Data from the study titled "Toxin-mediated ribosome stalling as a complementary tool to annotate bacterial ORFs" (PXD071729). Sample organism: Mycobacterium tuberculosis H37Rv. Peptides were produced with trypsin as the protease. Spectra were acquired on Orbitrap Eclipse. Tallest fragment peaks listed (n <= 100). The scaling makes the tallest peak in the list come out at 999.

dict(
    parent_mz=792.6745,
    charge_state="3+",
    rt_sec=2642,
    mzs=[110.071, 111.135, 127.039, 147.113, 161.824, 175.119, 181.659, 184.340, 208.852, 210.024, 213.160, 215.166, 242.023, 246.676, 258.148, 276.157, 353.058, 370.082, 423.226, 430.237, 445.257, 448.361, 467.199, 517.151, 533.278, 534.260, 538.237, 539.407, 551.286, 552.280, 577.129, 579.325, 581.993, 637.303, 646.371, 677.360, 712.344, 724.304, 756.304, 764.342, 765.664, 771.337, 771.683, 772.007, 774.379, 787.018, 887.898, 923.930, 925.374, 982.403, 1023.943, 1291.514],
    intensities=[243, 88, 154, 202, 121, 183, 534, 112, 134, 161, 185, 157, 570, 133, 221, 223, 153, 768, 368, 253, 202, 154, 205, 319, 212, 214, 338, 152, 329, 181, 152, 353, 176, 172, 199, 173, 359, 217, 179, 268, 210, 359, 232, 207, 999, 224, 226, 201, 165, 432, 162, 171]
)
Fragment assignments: 175.119 -> y_1 +R | 756.304 -> y_14(2+) | 1023.943 -> y_19(2+) | 467.199 -> b_5 | 538.237 -> b_6 +A | 637.303 -> b_7 +V | 982.403 -> y_9-CH4SO | 1291.514 -> y_12-CH4SO | 724.304 -> y_14-CH4SO(2+) | 771.337 -> precursor-CH4SO(3+) | 110.071 -> imm. H
Interpretation: NSGAHAVVEGVGDHGC[Carbamidomethyl]EYM[Oxidation]TGGR (probable)
Calculated monoisotopic mass: 2375.0019 Da; Mass error: -0.1 ppm; Intensity explained: 20%; Bonds covered: 6 of 22; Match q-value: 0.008; From protein: Glutamate synthase [NADPH] large chain (gltB, P96218); Taxon: Mycobacterium tuberculosis; Measured neutral mass: 2375.002 Da; Order not fixed by the main ion series: N1-A4, V8-E9, G10-G22